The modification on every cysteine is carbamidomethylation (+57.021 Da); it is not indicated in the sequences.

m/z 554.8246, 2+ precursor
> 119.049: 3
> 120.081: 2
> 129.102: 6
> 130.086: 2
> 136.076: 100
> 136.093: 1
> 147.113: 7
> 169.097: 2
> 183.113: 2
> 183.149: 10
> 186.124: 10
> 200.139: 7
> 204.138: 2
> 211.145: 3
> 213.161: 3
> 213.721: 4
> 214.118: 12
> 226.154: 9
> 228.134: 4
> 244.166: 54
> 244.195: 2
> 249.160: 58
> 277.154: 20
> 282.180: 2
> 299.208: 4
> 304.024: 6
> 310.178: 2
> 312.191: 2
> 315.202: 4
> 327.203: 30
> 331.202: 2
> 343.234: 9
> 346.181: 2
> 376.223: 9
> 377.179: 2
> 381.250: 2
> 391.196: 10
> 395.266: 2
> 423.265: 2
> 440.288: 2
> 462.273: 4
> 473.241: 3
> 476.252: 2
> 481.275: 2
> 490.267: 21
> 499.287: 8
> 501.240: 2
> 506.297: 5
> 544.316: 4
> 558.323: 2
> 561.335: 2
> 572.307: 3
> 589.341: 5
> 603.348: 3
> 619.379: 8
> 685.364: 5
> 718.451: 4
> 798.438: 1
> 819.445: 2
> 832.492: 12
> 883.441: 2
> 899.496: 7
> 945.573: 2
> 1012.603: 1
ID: YLNVLYVPK (0.99)
Matched intensity: 79%
Bonds covered: 8 of 8
Organism: Helicobacter cinaedi
Precursor neutral mass: 1107.635 Da
Order taken from the database: none
Peak labels: 129.102 y1-H2O, 130.086 y1-NH3, 136.076 Y immonium, 147.113 y1, 186.124 internal NV-CO, 200.139 internal LN-CO, 213.161 internal VL, 214.118 internal NV, 226.154 y2-H2O, 228.134 internal LN, 244.166 y2, 249.160 a2, 277.154 b2, 327.203 internal LNV, 343.234 y3, 376.223 internal VLY, 391.196 b3, 440.288 internal LNVL, 462.273 a4, 473.241 b4-NH3, 490.267 b4, 506.297 y4, 603.348 b5, 619.379 y5, 718.451 y6, 832.492 y7, 945.573 y8

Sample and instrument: Organism of origin: Helicobacter cinaedi CCUG 18818 = ATCC BAA-847. Conditions of this sample: strain: ATCC BAA-847. The proteins had been digested by trypsin. The data come from Q Exactive HF.